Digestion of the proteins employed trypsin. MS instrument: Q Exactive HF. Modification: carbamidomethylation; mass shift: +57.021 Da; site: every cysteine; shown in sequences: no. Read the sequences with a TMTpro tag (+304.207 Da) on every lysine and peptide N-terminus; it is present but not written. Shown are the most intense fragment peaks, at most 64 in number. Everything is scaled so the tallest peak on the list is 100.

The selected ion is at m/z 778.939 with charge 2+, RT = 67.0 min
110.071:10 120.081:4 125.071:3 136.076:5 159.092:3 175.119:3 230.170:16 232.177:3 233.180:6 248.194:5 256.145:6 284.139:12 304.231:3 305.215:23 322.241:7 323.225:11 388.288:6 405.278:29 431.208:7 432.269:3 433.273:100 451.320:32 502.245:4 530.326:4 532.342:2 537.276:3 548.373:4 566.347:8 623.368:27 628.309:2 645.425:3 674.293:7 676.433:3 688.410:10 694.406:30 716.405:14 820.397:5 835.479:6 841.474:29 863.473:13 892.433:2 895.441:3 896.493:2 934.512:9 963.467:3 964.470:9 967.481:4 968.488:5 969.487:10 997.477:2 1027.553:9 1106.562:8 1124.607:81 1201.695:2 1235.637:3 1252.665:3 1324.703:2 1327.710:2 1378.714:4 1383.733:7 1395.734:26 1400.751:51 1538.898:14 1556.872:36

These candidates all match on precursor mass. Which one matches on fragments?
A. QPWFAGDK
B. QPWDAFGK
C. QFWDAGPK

A. Matched fragment ions of the b and y series: 13 for A, 8 for B and 6 for C.

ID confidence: confident, 99%
Labelled peaks: 433.273 -> b1, 1124.607 -> y7, 1556.872 -> precursor, 451.320 -> y1, 694.406 -> y4, 841.474 -> y5, 405.278 -> a1, 623.368 -> y3, 305.215 -> cleaved tag, 716.405 -> b3, 863.473 -> b4, 284.139 -> int. PW, 688.410 -> a3, 1027.553 -> y6, 934.512 -> b5, 566.347 -> y2, 1106.562 -> b7, 431.208 -> int. PWF, 674.293 -> int. PWFAGD, 835.479 -> a4, 256.145 -> int. PW-CO, 120.081 -> immonium F, 530.326 -> b2, 502.245 -> int. PWFA, 159.092 -> immonium W